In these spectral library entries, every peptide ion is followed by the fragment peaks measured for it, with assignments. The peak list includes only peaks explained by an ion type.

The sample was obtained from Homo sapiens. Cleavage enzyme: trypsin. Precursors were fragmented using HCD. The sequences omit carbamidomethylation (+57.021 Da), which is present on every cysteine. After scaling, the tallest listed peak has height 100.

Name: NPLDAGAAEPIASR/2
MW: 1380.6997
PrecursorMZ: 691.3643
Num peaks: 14
175.121 20 y1
212.105 18 b2
307.180 19 b3-H2O
308.164 25 b3-NH3
325.191 18 b3
326.175 22 int. PLD
543.327 54 y5
672.371 20 y6
743.416 35 y7
871.472 79 y9
942.504 63 y10
1057.529 100 y11
1153.603 23 y12-NH3
1170.614 23 y12
How sure: near certain, 99%

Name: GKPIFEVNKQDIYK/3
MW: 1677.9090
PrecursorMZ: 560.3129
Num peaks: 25
120.082 8 imm. F
129.104 100 y1-H2O
130.087 8 y1-NH3
136.077 32 imm. Y
147.114 14 y1
169.098 7 b2-NH3
186.125 24 b2
310.180 12 y2
386.223 4 b7++
423.262 6 y3
487.260 9 int. PIFE
498.610 7 y12+++
586.332 5 int. PIFEV
633.828 4 y10-NH3++
642.342 22 y10++
648.340 3 y5-H2O
666.352 7 y5
698.879 11 y11++
747.412 51 y12++
794.445 5 y6
908.490 11 y7
1007.565 6 y8
1136.609 8 y9
1283.670 15 y10
1284.667 15 y10 13C
How sure: near certain, 99%